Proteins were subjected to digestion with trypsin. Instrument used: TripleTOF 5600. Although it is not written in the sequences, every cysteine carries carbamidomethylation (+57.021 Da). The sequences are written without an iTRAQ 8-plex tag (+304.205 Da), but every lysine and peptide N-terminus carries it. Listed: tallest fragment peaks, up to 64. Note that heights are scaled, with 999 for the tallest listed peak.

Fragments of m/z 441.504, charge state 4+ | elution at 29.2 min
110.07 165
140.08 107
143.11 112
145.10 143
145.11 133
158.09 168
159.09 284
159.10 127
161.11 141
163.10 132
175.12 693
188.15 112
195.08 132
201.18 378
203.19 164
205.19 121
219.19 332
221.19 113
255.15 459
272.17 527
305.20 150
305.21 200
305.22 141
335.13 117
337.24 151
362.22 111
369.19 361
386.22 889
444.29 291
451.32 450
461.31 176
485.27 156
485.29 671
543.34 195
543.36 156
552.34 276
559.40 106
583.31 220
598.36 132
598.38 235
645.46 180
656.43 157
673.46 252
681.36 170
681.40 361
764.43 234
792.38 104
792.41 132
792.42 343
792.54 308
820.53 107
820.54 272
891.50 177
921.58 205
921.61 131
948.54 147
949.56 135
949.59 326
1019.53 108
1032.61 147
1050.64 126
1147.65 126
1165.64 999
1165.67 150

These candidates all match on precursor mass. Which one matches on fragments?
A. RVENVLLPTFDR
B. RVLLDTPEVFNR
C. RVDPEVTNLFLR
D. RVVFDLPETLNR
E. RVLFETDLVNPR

E
Compare the matched b and y ions: 2 for A, 4 for B, 2 for C, 3 for D and 12 for E.

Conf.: near certain
Marked peaks: {"y1-NH3": 158.09, "y1": 175.12, "y2-NH3": 255.15, "y2": 272.17, "tag ion": 305.21, "b3++": 337.24, "y3-NH3": 369.19, "y3": 386.22, "b1": 461.31, "y4": 485.29, "b2-NH3": 543.36, "y5": 598.36, "a3": 645.46, "b3-NH3": 656.43, "b3": 673.46, "b4": 820.53, "b5": 949.59, "b6-H2O": 1032.61, "b6": 1050.64, "b7-H2O": 1147.65, "b7": 1165.64}